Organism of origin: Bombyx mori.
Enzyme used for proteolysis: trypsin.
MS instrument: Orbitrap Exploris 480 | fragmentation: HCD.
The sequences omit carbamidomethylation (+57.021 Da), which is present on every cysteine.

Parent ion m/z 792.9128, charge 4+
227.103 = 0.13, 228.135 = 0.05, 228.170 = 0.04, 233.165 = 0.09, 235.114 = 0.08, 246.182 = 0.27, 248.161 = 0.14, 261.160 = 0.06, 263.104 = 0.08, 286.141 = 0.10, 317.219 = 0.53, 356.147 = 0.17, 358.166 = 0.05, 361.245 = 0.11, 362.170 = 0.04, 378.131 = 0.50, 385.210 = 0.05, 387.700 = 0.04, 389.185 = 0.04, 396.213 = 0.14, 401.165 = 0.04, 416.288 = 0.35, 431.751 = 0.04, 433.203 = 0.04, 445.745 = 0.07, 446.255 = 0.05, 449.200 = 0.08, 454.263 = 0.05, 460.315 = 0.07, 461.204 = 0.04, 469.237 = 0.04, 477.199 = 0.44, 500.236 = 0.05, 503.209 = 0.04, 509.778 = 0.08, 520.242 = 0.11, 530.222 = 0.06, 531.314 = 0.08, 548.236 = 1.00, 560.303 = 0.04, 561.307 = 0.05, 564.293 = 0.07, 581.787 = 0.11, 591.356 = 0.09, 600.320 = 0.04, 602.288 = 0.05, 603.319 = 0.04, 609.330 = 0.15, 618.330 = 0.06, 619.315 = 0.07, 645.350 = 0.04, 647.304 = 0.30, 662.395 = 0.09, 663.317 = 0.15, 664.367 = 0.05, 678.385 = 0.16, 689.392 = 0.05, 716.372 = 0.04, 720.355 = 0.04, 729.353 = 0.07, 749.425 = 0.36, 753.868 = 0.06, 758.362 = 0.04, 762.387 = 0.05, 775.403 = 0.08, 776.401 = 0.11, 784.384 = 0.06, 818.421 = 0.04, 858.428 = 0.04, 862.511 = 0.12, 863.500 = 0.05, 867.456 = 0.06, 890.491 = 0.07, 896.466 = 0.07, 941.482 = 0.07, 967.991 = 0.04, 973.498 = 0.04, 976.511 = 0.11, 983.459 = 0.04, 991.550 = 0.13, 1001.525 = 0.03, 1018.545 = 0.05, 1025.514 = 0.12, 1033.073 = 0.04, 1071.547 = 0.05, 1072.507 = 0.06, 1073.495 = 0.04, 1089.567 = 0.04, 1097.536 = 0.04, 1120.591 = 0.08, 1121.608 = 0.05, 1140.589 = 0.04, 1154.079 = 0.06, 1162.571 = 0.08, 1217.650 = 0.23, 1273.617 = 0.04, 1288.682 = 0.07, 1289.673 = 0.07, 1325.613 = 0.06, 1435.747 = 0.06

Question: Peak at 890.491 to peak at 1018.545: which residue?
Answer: The spacing comes out at 128.054. That corresponds to glutamine (Q), residue mass 128.059.

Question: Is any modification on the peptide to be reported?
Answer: No modifications to list.

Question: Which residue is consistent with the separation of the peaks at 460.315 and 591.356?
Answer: Between the peaks lies a gap of 131.041, matching methionine (M), for which the residue mass is 131.040.

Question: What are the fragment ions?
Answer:
- 248.161: y2 +TK
- 361.245: y3 +L
- 460.315: y4 +V
- 591.356: y5 +M
- 662.395: y6 +A
- 749.425: y7 +S
- 862.511: y8 +I
- 431.751: y8++
- 991.550: y9 +E
- 1120.591: y10 +E
- 1217.650: y11 +P
- 609.330: y11++
- 1288.682: y12 +A
- 1435.747: y13 +F
- 1025.514: y19++
- 564.293: b5
- 396.213: b7++ +VQ
- 890.491: b8 +V
- 445.745: b8++
- 1018.545: b9 +Q
- 509.778: b9++
- 560.303: b10++ +T
- 753.868: b14++
- 867.456: b16++ +KV
- 976.511: b18++ +FA
- 1089.567: b20++ +PE
- 1154.079: b21++ +E
- 1289.673: b24++ +ISA
- 600.320: y11-H2O++
- 973.498: y18-NH3++
- 645.350: b6-H2O
- 387.700: b7-NH3++
- 1001.525: b9-NH3
- 967.991: b18-NH3++
- 356.147: PEE internal
- 389.185: SAMV internal

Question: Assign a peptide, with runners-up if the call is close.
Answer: NSKPHVQVQTSQGDKVFAPEEISAMVLTK (almost certain)

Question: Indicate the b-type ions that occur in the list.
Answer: b5, b7, b8, b9, b10, b14, b16, b18, b20, b21 and b24.